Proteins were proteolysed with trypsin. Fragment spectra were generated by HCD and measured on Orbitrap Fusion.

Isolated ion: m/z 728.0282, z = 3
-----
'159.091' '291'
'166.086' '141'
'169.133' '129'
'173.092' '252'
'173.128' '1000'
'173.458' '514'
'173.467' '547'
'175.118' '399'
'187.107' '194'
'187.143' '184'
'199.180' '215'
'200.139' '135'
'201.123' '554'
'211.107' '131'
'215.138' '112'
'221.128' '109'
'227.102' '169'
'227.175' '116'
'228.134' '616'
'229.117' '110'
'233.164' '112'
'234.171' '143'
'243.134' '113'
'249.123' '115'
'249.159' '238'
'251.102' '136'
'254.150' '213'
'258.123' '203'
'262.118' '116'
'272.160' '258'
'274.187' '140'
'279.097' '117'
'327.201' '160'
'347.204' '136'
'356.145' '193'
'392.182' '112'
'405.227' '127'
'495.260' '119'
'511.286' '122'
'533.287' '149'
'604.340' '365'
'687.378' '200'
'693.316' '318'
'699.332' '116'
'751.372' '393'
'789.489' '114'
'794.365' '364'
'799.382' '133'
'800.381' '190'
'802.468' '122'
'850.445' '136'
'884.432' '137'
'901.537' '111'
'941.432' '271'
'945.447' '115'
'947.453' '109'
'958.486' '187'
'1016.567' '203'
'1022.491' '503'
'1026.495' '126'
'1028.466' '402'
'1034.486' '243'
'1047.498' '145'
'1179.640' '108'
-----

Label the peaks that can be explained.
175.118 (y1 +R); 347.204 (y3 +TA); 604.340 (y6 +GSI); 751.372 (y7 +M(+15.99)); 850.445 (y8 +V); 1022.491 (y10 +GD); 228.134 (b2 +VQ); 327.201 (b3 +V); 884.432 (b8); 1047.498 (b9 +Y); 687.378 (y7-64); 947.453 (y9-18); 211.107 (b2-17); 511.286 (b5-18); 200.139 (a2); 356.145 (internal PEE)

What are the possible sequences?
VQVTTPEEYLGDVM(+15.99)GSITAR, 99%

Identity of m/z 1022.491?
Assignment for m/z 1022.491: y10, i.e. the last 10 residues (GDVMGSITAR), charge 1+.

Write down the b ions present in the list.
b2, b3, b8 and b9.

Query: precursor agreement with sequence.
Calculated m/z 728.0281 implies an error of +0.2 ppm.